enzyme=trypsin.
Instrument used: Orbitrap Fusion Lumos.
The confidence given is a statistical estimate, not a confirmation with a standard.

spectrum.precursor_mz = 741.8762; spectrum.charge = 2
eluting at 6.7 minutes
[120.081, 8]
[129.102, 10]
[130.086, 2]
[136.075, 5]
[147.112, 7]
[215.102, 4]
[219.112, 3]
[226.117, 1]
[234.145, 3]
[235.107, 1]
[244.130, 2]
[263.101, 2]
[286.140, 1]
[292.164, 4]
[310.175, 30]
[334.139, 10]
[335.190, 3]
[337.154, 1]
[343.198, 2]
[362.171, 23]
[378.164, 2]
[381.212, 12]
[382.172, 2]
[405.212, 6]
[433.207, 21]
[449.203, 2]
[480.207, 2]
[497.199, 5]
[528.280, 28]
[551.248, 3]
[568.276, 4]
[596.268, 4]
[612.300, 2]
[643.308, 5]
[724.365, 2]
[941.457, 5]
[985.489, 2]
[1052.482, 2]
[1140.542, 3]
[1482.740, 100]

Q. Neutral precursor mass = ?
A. 1481.738 Da, calculated as (m/z − 1.00728) × 2.

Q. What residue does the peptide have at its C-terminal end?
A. Residue: lysine (K).

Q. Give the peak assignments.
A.
y1: 147.112
y2: 234.145
y3: 335.190
y5: 612.300
y8: 941.457
y10: 1140.542
b2: 244.130
b3: 343.198
b9: 985.489
y1-18: 129.102
y1-17: 130.086
y6-18(2+): 362.171
y9-17: 1052.482
b2-18: 226.117
precursor: 1482.740
Y immonium: 136.075

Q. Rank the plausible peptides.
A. KDVAQSLENYTSK
How sure: very high, 99%
Alternative assignments: n/a

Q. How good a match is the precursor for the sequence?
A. +1.1 ppm, based on a calculated m/z of 741.8754.

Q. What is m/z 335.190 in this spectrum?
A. At m/z 335.190: y3, corresponding to the last 3 residues (TSK), charge 1+.

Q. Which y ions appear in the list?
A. y1, y2, y3, y5, y8 and y10.

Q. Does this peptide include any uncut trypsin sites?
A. missed=1; after K1.